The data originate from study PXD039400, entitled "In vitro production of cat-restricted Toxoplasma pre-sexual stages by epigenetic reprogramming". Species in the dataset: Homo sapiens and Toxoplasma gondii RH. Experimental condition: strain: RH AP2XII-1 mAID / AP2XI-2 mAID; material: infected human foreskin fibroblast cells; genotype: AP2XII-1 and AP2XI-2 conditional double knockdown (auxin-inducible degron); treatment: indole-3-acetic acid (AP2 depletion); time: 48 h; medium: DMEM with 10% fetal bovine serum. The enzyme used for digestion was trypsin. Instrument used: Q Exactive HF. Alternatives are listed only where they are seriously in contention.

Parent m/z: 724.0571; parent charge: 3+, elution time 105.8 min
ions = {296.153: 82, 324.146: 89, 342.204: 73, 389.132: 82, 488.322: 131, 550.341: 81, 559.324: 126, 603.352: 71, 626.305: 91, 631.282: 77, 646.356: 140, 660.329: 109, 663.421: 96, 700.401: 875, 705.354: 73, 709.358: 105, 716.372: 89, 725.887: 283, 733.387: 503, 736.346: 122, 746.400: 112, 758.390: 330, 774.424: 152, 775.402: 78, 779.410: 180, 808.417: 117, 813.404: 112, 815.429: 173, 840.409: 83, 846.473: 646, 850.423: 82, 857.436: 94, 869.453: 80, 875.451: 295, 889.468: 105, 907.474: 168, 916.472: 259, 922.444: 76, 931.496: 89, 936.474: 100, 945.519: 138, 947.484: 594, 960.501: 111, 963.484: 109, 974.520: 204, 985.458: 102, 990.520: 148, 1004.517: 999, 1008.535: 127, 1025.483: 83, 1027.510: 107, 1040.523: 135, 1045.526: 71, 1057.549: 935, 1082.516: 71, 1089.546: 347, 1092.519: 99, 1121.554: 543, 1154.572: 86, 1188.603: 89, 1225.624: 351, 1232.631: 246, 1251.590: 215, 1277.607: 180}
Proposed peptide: SLLGTTHVSSGNAVISSPISSR (prob. 0.90)
PTMs: none
Molecular formula: C91H156N28O33
Share of listed intensity explained: 16%
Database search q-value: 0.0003
Taxon: Toxoplasma gondii
Observed mass: 2169.149 Da
Residues the ladder does not order: S1-G11, P18-R22
Peak identities: y5 (559.324), y6 +S (646.356), y7 +S (733.387), y8 +I (846.473), b11 (1040.523), b12 +N (1154.572), b13 +A (1225.624), y7-NH3 (716.372)
Likely co-fragmented peptide: VVTHLLEDTNETDPDTLVR (3+, m/z 723.04): y4 (488.322), b5 (550.341), y5 (603.352), b6 (663.421), y6 (700.401), y7 (815.429), y8 (916.472), b9 (1008.535), y9 (1045.526)